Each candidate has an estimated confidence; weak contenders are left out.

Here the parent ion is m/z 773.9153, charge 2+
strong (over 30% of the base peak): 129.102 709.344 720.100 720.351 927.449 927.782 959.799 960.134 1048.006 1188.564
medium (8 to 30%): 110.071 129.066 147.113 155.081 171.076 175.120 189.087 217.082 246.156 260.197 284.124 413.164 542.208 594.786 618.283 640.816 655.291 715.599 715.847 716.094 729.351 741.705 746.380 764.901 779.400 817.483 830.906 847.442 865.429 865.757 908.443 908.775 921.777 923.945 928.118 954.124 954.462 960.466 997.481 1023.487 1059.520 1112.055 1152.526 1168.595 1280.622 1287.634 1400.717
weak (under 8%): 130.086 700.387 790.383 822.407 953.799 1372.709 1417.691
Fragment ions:
147.113  y1
260.197  y2
700.387  y6
847.442  b7
1059.520  b9
1188.564  b10
594.786  b10 2+
1287.634  b11
1400.717  b12
129.102  y1-H2O
130.086  y1-NH3
Potential peptides: {"TTFNRINPDEVLK": 0.90}
Modifications: none | Monoisotopic mass: 1545.8151 Da | Mass error: +0.6 ppm | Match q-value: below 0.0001 | Source protein: Peptidase M23 (Amuc_0253, B2UME7) | Protein's organism: Akkermansia muciniphila | Measured neutral mass: 1545.816 Da | Stretches of unproven order: T1-N7, P8-D9

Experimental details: The sample derives from Akkermansia muciniphila ATCC BAA-835. Sample details: strain: MucT (ATCC BAA-835); material: cells; medium: basal medium; treatment: vehicle control; time: 21 h. The protease here was trypsin. The fragmentation method was HCD, and the measurements were made on Orbitrap Exploris 480.